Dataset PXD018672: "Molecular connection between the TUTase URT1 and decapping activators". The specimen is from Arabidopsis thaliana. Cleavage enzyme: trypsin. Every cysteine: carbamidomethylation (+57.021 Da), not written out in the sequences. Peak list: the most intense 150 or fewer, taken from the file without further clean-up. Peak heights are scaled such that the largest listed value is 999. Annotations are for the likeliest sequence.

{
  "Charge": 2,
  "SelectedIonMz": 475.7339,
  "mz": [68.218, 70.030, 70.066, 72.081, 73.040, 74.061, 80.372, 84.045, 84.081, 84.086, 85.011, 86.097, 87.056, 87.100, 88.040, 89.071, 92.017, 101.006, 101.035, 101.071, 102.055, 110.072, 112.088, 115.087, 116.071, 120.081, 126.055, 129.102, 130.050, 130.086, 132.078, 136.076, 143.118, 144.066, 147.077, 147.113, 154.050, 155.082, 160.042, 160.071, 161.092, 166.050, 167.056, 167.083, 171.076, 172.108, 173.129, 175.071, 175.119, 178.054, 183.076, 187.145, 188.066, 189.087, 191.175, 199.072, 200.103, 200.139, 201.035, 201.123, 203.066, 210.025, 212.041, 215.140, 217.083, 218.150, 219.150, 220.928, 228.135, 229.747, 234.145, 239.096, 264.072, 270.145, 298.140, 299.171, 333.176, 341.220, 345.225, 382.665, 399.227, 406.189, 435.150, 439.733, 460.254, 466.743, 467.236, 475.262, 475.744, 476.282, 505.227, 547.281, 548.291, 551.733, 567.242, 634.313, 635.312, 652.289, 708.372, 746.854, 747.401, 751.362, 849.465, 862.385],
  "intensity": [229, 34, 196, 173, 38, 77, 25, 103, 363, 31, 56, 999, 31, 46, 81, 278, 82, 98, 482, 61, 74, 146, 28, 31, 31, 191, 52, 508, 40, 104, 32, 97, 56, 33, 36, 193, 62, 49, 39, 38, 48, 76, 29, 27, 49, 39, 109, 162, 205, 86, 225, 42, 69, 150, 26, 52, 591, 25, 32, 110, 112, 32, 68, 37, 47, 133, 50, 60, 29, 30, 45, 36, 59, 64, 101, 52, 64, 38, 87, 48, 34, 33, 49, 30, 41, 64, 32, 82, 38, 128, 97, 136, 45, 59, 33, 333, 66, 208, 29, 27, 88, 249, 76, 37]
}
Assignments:
- 147.113: y1 +K
- 218.150: y2 +A
- 333.176: y3 +D
- 505.227: y5 +GD
- 652.289: y6 +F
- 751.362: y7 +V
- 200.103: b2 +AQ
- 299.171: b3 +V
- 129.102: y1-H2O
- 130.086: y1-NH3
- 200.139: y2-H2O
- 201.123: y2-NH3
- 183.076: b2-NH3
- 172.108: a2
- 435.150: int(FGDD)
- 72.081: imm. V
- 84.045: imm. Q-NH3
- 84.081: imm. K-NH3
- 88.040: imm. D
- 101.071: imm. Q
- 120.081: imm. F
Best candidate: AQVFGDDAK
Probability correct: 99%
Molecular formula: C41H63N11O15 | Calculated mass: 949.4505 Da | Bond coverage: 6 of 8 | Neutral mass: 949.453 Da | Order taken from the database: A1-Q2, G5-D6